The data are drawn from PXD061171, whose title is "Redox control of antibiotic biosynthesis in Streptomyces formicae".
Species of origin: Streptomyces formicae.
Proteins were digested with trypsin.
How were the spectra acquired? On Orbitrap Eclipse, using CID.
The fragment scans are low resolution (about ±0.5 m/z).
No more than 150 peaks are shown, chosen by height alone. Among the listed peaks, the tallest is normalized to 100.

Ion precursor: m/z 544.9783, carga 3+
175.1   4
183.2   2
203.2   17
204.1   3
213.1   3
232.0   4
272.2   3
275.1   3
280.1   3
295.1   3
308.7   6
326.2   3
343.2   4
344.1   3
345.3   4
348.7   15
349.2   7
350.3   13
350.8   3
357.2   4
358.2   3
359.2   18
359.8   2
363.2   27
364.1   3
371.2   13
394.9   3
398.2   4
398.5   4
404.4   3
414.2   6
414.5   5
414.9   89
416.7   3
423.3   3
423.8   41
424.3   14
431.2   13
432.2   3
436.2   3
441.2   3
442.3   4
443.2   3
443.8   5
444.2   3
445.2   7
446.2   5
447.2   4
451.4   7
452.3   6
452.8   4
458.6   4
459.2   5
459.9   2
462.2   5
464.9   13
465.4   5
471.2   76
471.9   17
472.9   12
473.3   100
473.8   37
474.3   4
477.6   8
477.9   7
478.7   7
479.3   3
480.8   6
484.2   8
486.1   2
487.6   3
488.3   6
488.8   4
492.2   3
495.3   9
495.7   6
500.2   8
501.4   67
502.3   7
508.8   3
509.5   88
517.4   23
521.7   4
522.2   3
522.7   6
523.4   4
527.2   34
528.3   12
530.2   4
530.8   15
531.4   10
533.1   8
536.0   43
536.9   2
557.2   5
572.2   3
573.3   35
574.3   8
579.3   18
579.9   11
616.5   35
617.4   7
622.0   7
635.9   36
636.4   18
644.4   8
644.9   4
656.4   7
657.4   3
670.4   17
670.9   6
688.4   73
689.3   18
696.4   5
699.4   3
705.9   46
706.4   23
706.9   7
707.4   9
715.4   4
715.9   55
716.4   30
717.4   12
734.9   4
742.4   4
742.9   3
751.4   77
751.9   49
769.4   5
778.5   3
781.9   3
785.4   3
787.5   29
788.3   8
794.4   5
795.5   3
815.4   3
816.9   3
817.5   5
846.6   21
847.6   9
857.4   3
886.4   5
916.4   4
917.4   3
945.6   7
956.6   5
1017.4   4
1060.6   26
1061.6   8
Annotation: 473.3 -> b(6) 2+, 751.4 -> b(11) 2+, 688.4 -> y(6), 715.9 -> b(10) 2+, 635.9 -> b(9) 2+, 573.3 -> y(5), 616.5 -> b(3), 787.5 -> y(7), 363.2 -> y(3), 1060.6 -> b(7), 517.4 -> b(2), 846.6 -> b(5), 579.3 -> b(8) 2+, 689.3 -> y(6) 13C, 203.2 -> y(2), 670.4 -> y(6)-H2O, 530.8 -> b(7) 2+, 847.6 -> b(5) 13C, 574.3 -> y(5) 13C, 788.3 -> y(7) 13C, 1061.6 -> b(7) 13C, 945.6 -> b(6), 617.4 -> b(3) 13C, 916.4 -> y(8), 1017.4 -> y(9), 404.4 -> b(1), 364.1 -> y(3) 13C, 917.4 -> y(8) 13C
Assignment: [+304.2071]-VIVTEVDPIC[+57.0215]AL
Probability: 90%
Modifications: a TMTpro tag on the N-terminus and carbamidomethylation on C10
Elemental formula: C67[13C]7H126N14[15N]2O22S
Theoretical neutral mass: 1631.9129 Da
Mass error: +0.1 ppm
Matched intensity: 36%
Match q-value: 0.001
Protein: Adenosylhomocysteinase (ahcY, A0A291Q9P7)
Residues: 290-301
Species: Streptomyces formicae
Measured neutral mass: 1631.913 Da